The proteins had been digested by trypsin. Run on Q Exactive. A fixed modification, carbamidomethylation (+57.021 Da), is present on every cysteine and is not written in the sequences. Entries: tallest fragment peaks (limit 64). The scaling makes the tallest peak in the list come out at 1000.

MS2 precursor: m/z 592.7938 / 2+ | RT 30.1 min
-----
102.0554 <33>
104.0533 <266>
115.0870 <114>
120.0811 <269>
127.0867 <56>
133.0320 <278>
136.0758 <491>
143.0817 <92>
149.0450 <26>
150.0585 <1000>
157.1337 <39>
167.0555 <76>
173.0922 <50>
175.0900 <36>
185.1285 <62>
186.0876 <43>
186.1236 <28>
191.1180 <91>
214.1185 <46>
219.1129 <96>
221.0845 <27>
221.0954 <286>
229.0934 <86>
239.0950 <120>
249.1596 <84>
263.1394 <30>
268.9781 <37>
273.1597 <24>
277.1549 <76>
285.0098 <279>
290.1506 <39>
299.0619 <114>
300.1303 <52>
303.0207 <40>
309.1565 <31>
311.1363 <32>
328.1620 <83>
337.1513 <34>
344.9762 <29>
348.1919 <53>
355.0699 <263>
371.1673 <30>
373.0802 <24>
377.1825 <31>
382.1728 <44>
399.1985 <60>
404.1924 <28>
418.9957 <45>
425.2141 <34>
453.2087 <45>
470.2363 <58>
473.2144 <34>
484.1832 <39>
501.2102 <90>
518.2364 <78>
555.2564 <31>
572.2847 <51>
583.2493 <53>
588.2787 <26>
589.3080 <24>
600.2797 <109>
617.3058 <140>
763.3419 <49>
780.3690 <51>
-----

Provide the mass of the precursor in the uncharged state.
Evaluating 2 × (m/z − 1.00728) gives 1183.573 Da.

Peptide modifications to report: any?
Modifications to report: none.

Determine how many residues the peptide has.
A total of 11 residues.

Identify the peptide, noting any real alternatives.
FAANNVYLAAM, probability 99%

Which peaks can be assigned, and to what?
  150.0585 y1
  136.0758 Y immonium
  221.0954 y2
  120.0811 F immonium
  104.0533 M immonium
  617.3058 b6
  115.0870 int. AA-CO
  600.2797 b6-NH3
  219.1129 b2
  143.0817 int. AA
  191.1180 a2
  501.2102 b5-NH3
  229.0934 int. NN
  249.1596 int. YL-CO
  328.1620 int. NNV
  518.2364 b5
  277.1549 int. YL
  185.1285 int. LA
  399.1985 int. ANNV
  348.1919 int. YLA
  300.1303 int. ANN
  780.3690 b7
  763.3419 b7-NH3
  214.1185 int. NV
  186.0876 int. AN
  157.1337 int. LA-CO
  290.1506 b3
  377.1825 int. NVY
  371.1673 int. AANN
  263.1394 int. VY
  186.1236 int. NV-CO
  404.1924 b4
  589.3080 a6

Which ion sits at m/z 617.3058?
The peak at m/z 617.3058 is assigned to b6, which represents the first 6 residues (FAANNV), charge 1+.